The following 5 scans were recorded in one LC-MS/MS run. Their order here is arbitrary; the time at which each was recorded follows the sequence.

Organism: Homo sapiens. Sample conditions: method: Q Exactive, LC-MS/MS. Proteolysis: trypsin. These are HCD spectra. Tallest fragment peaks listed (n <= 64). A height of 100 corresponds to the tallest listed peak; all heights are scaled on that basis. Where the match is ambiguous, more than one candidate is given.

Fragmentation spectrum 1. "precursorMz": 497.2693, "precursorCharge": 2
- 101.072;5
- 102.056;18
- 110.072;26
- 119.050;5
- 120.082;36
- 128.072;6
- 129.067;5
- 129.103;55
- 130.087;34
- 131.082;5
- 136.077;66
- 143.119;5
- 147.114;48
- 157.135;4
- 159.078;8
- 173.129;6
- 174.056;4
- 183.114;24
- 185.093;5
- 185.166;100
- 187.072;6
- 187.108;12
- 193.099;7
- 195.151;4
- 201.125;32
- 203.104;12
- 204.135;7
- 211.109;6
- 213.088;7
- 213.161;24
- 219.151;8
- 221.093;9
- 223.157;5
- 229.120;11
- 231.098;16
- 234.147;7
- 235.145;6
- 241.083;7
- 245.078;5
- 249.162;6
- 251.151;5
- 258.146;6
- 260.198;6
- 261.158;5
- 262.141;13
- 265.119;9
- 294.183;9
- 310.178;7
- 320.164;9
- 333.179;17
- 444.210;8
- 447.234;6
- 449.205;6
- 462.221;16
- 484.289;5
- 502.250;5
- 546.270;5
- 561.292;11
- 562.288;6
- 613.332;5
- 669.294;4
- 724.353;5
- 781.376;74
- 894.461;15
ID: VLGYVEADK
Match confidence: firm, 99%
Fragment annotation:
- 101.072;5 unknown
- 102.056;18 imm E
- 110.072;26 unknown
- 119.050;5 unknown
- 120.082;36 unknown
- 128.072;6 unknown
- 129.067;5 unknown
- 129.103;55 y1-H2O
- 130.087;34 y1-NH3
- 131.082;5 unknown
- 136.077;66 imm Y
- 143.119;5 unknown
- 147.114;48 y1
- 157.135;4 unknown
- 159.078;8 internal AD-CO
- 173.129;6 unknown
- 174.056;4 unknown
- 183.114;24 unknown
- 185.093;5 unknown
- 185.166;100 a2
- 187.072;6 internal AD
- 187.108;12 unknown
- 193.099;7 internal GY-CO
- 195.151;4 b2-H2O
- 201.125;32 internal VE-CO
- 203.104;12 unknown
- 204.135;7 unknown
- 211.109;6 internal VE-H2O
- 213.088;7 unknown
- 213.161;24 b2
- 219.151;8 unknown
- 221.093;9 internal GY
- 223.157;5 unknown
- 229.120;11 internal VE
- 231.098;16 unknown
- 234.147;7 unknown
- 235.145;6 unknown
- 241.083;7 unknown
- 245.078;5 unknown
- 249.162;6 unknown
- 251.151;5 unknown
- 258.146;6 unknown
- 260.198;6 unknown
- 261.158;5 unknown
- 262.141;13 y2
- 265.119;9 unknown
- 294.183;9 unknown
- 310.178;7 unknown
- 320.164;9 internal GYV
- 333.179;17 y3
- 444.210;8 y4-H2O
- 447.234;6 unknown
- 449.205;6 internal GYVE
- 462.221;16 y4
- 484.289;5 unknown
- 502.250;5 unknown
- 546.270;5 unknown
- 561.292;11 y5
- 562.288;6 unknown
- 613.332;5 unknown
- 669.294;4 unknown
- 724.353;5 y6
- 781.376;74 y7
- 894.461;15 y8
Recorded at 59.5 min

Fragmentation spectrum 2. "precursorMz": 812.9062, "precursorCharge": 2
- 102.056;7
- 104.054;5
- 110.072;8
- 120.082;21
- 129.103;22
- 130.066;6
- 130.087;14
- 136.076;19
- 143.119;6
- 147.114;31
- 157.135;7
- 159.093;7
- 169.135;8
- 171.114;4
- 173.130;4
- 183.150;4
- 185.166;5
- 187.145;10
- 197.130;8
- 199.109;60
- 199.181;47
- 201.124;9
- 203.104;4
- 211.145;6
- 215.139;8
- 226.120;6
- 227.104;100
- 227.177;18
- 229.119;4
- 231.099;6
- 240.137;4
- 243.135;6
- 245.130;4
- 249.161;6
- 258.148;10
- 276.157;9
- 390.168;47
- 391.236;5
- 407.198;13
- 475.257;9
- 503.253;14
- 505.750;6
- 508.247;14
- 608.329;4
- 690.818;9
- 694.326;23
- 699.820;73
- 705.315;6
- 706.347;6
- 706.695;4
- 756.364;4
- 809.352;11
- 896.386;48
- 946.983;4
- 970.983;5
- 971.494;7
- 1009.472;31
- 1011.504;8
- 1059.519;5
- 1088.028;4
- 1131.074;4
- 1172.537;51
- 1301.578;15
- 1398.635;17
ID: ILPEYLSN[+0.9840]WTMEK
Match confidence: firm, 99%
Fragment annotation:
- 102.056;7 imm E
- 104.054;5 imm M
- 110.072;8 unknown
- 120.082;21 unknown
- 129.103;22 y1-H2O
- 130.066;6 unknown
- 130.087;14 y1-NH3
- 136.076;19 imm Y
- 143.119;6 unknown
- 147.114;31 y1
- 157.135;7 unknown
- 159.093;7 imm W
- 169.135;8 unknown
- 171.114;4 unknown
- 173.130;4 internal LS-CO
- 183.150;4 internal LP-CO
- 185.166;5 unknown
- 187.145;10 unknown
- 197.130;8 unknown
- 199.109;60 internal PE-CO
- 199.181;47 a2
- 201.124;9 internal LS
- 203.104;4 unknown
- 211.145;6 internal LP
- 215.139;8 unknown
- 226.120;6 unknown
- 227.104;100 internal PE
- 227.177;18 b2
- 229.119;4 unknown
- 231.099;6 unknown
- 240.137;4 unknown
- 243.135;6 unknown
- 245.130;4 unknown
- 249.161;6 unknown
- 258.148;10 y2-H2O
- 276.157;9 y2
- 390.168;47 y3-NH3
- 391.236;5 unknown
- 407.198;13 y3
- 475.257;9 unknown
- 503.253;14 internal LPEY
- 505.750;6 unknown
- 508.247;14 y4
- 608.329;4 unknown
- 690.818;9 y11-H2O++
- 694.326;23 y5
- 699.820;73 y11++
- 705.315;6 internal PEYLSN[+0.9840]
- 706.347;6 unknown
- 706.695;4 unknown
- 756.364;4 y12++
- 809.352;11 y6
- 896.386;48 y7
- 946.983;4 unknown
- 970.983;5 unknown
- 971.494;7 unknown
- 1009.472;31 y8
- 1011.504;8 unknown
- 1059.519;5 unknown
- 1088.028;4 unknown
- 1131.074;4 unknown
- 1172.537;51 y9
- 1301.578;15 y10
- 1398.635;17 y11
Recorded at 162.3 min

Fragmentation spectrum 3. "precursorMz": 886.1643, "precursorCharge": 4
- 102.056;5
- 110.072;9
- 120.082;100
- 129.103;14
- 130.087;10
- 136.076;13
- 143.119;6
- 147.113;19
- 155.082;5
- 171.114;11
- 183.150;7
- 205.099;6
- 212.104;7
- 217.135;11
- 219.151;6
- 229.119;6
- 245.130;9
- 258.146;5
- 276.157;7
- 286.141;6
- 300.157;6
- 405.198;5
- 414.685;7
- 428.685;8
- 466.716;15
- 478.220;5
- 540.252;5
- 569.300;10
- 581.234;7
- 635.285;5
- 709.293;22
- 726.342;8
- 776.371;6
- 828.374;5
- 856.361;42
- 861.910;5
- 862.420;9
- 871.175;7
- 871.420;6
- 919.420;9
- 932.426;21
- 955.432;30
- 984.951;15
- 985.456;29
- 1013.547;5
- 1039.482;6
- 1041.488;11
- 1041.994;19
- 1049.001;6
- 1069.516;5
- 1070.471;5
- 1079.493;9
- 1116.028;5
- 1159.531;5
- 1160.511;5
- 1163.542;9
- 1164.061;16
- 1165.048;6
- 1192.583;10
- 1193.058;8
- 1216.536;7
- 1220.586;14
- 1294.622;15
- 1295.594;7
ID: ADHGAEGAFVFGGPFLMDESSRLAFPEATEEEK
Match confidence: firm, 99%
Fragment annotation:
- 102.056;5 imm E
- 110.072;9 imm H
- 120.082;100 imm F
- 129.103;14 y1-H2O
- 130.087;10 y1-NH3
- 136.076;13 unknown
- 143.119;6 unknown
- 147.113;19 y1
- 155.082;5 internal GP
- 171.114;11 unknown
- 183.150;7 unknown
- 205.099;6 internal FG
- 212.104;7 internal GGP
- 217.135;11 internal PF-CO
- 219.151;6 unknown
- 229.119;6 unknown
- 245.130;9 internal PF
- 258.146;5 y2-H2O
- 276.157;7 y2
- 286.141;6 unknown
- 300.157;6 unknown
- 405.198;5 y3
- 414.685;7 unknown
- 428.685;8 b9++
- 466.716;15 y8++
- 478.220;5 b10++
- 540.252;5 y9++
- 569.300;10 unknown
- 581.234;7 b6
- 635.285;5 y5
- 709.293;22 b8
- 726.342;8 unknown
- 776.371;6 unknown
- 828.374;5 unknown
- 856.361;42 b9
- 861.910;5 y15++
- 862.420;9 unknown
- 871.175;7 unknown
- 871.420;6 unknown
- 919.420;9 unknown
- 932.426;21 y8
- 955.432;30 b10
- 984.951;15 y17++
- 985.456;29 y17++ isotope
- 1013.547;5 unknown
- 1039.482;6 unknown
- 1041.488;11 y18++
- 1041.994;19 y18++ isotope
- 1049.001;6 unknown
- 1069.516;5 unknown
- 1070.471;5 unknown
- 1079.493;9 y9
- 1116.028;5 unknown
- 1159.531;5 b12
- 1160.511;5 unknown
- 1163.542;9 unknown
- 1164.061;16 unknown
- 1165.048;6 unknown
- 1192.583;10 unknown
- 1193.058;8 unknown
- 1216.536;7 b13
- 1220.586;14 y22++
- 1294.622;15 unknown
- 1295.594;7 b14-H2O
Recorded at 203.6 min

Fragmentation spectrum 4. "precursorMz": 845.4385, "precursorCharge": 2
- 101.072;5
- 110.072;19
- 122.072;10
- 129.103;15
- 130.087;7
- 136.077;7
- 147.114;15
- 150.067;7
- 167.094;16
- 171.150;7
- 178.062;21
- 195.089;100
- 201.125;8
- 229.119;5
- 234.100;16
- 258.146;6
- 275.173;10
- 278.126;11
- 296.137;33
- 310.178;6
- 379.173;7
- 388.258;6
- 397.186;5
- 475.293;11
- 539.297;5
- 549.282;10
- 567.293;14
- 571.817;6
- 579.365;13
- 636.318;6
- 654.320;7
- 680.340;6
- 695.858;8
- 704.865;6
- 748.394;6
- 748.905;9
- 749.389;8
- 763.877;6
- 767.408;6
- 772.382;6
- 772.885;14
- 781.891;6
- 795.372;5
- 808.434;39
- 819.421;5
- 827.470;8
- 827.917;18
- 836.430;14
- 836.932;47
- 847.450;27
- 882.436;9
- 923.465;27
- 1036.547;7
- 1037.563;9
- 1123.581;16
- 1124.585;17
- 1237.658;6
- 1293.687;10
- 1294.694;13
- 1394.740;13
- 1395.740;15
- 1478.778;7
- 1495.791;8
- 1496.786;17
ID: GHTTGLSLN[+0.9840]NDRLYK
Match confidence: firm, 99%
Fragment annotation:
- 101.072;5 unknown
- 110.072;19 imm H
- 122.072;10 unknown
- 129.103;15 y1-H2O
- 130.087;7 y1-NH3
- 136.077;7 imm Y
- 147.114;15 y1
- 150.067;7 unknown
- 167.094;16 a2
- 171.150;7 unknown
- 178.062;21 unknown
- 195.089;100 b2
- 201.125;8 internal LS
- 229.119;5 internal LN[+0.9840]
- 234.100;16 unknown
- 258.146;6 internal GLS
- 275.173;10 unknown
- 278.126;11 b3-H2O
- 296.137;33 b3
- 310.178;6 y2
- 379.173;7 b4-H2O
- 388.258;6 unknown
- 397.186;5 b4
- 475.293;11 unknown
- 539.297;5 a6
- 549.282;10 b6-H2O
- 567.293;14 b6
- 571.817;6 unknown
- 579.365;13 y4
- 636.318;6 b7-H2O
- 654.320;7 b7
- 680.340;6 unknown
- 695.858;8 unknown
- 704.865;6 unknown
- 748.394;6 y13++
- 748.905;9 unknown
- 749.389;8 unknown
- 763.877;6 b14-NH3++
- 767.408;6 b8
- 772.382;6 b14++
- 772.885;14 unknown
- 781.891;6 unknown
- 795.372;5 unknown
- 808.434;39 y6
- 819.421;5 unknown
- 827.470;8 unknown
- 827.917;18 unknown
- 836.430;14 p-H2O++
- 836.932;47 unknown
- 847.450;27 unknown
- 882.436;9 b9
- 923.465;27 y7
- 1036.547;7 y8
- 1037.563;9 unknown
- 1123.581;16 y9
- 1124.585;17 y9 isotope
- 1237.658;6 unknown
- 1293.687;10 y11
- 1294.694;13 y11 isotope
- 1394.740;13 y12
- 1395.740;15 y12 isotope
- 1478.778;7 unknown
- 1495.791;8 y13
- 1496.786;17 unknown
Recorded at 73.1 min

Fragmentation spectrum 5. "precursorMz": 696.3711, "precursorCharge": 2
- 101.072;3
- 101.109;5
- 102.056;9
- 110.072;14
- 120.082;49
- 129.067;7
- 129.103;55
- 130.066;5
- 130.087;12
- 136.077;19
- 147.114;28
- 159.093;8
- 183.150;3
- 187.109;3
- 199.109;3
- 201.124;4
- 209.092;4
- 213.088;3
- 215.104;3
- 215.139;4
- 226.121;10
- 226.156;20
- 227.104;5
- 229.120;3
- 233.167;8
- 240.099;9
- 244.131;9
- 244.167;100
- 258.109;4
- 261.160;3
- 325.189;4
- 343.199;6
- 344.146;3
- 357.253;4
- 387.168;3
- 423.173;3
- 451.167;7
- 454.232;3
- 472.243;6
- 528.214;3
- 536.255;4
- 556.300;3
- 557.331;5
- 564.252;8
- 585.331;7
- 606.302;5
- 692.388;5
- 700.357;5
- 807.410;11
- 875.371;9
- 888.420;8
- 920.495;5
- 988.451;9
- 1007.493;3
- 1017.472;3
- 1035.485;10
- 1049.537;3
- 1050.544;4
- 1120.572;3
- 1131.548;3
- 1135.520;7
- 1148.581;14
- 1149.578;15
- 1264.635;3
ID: KDVEIN[+0.9840]GMFIPK
Match confidence: firm, 99%
Fragment annotation:
- 101.072;3 unknown
- 101.109;5 a1
- 102.056;9 imm E
- 110.072;14 unknown
- 120.082;49 imm F
- 129.067;7 unknown
- 129.103;55 y1-H2O
- 130.066;5 unknown
- 130.087;12 y1-NH3
- 136.077;19 unknown
- 147.114;28 y1
- 159.093;8 unknown
- 183.150;3 unknown
- 187.109;3 internal DV-CO
- 199.109;3 unknown
- 201.124;4 internal VE-CO
- 209.092;4 unknown
- 213.088;3 unknown
- 215.104;3 internal DV
- 215.139;4 unknown
- 226.121;10 b2-H2O
- 226.156;20 y2-H2O
- 227.104;5 b2-NH3
- 229.120;3 internal VE
- 233.167;8 internal FI-CO
- 240.099;9 unknown
- 244.131;9 b2
- 244.167;100 y2
- 258.109;4 unknown
- 261.160;3 internal FI
- 325.189;4 b3-H2O
- 343.199;6 b3
- 344.146;3 internal DVE
- 357.253;4 y3
- 387.168;3 unknown
- 423.173;3 unknown
- 451.167;7 internal N[+0.9840]GMF
- 454.232;3 b4-H2O
- 472.243;6 b4
- 528.214;3 unknown
- 536.255;4 unknown
- 556.300;3 unknown
- 557.331;5 a5
- 564.252;8 unknown
- 585.331;7 b5
- 606.302;5 unknown
- 692.388;5 y6
- 700.357;5 b6
- 807.410;11 y7
- 875.371;9 unknown
- 888.420;8 b8
- 920.495;5 y8
- 988.451;9 unknown
- 1007.493;3 a9
- 1017.472;3 b9-H2O
- 1035.485;10 b9
- 1049.537;3 y9
- 1050.544;4 y9 isotope
- 1120.572;3 a10
- 1131.548;3 b10-NH3
- 1135.520;7 unknown
- 1148.581;14 b10
- 1149.578;15 b10 isotope
- 1264.635;3 unknown
Recorded at 103.4 min